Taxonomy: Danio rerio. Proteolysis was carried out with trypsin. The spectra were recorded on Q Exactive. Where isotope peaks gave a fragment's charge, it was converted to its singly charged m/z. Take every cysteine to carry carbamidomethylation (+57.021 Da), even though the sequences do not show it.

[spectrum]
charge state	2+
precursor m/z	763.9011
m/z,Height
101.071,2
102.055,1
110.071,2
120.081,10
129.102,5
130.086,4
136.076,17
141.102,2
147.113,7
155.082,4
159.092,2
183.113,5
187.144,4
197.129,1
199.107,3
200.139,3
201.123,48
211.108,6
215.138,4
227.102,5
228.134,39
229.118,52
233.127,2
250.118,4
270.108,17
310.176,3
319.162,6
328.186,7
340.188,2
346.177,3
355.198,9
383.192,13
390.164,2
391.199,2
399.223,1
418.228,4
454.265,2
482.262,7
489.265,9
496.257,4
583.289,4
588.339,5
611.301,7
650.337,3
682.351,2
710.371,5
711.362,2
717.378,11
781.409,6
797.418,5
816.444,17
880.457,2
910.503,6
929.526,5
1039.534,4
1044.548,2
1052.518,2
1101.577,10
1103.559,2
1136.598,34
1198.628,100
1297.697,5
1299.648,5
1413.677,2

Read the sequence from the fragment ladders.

The uncharged mass of the precursor at m/z 763.9011 (2+) is 1525.788 Da.

y series, read from the C-terminus, starting from water plus a proton (19.018):
y1 147.113: +128.095 = K
y2 310.176: +163.063 = Y
y3 496.257: +186.081 = W
y4 583.289: +87.032 = S
y6 797.418: +214.129 = a gap, perhaps L/I + T
y7 910.503: +113.085 = L/I
y8 1039.534: +129.031 = E
y9 1136.598: +97.064 = P
y10 1299.648: +163.050 = Y
y11 1413.677: +114.029 = N
From the end of the y ladder to the whole peptide (MH+): 113.12 = L/I

b ions in order from the N-terminus, measured from a proton (1.007):
b2 228.134: +227.127 = a gap, perhaps A + R, or L/I + N, or Q + V
b3 391.199: +163.065 = Y

Result: LNYPEL[gap 214.129]SWYK, incomplete where a mass is shown. Leu and Ile weigh the same, so both are written L.

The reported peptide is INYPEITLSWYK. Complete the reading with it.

214.129 = TL (calculated 214.132)
Whole peptide: calculated 1525.782 Da, measured 1525.788.

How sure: confident, 99%
Assigned peaks:
ion	m/z
Imm-E	102.055
y1-H2O	129.102
y1-NH3	130.086
Imm-Y	136.076
y1	147.113
Imm-W	159.092
a2	200.139
b2-NH3	211.108
b2	228.134
y2	310.176
internal PEI	340.188
internal YPE	390.164
b3	391.199
y3	496.257
y4	583.289
y10^2	650.337
y6	797.418
y7	910.503
y8	1039.534
y9	1136.598
y10	1299.648
y11	1413.677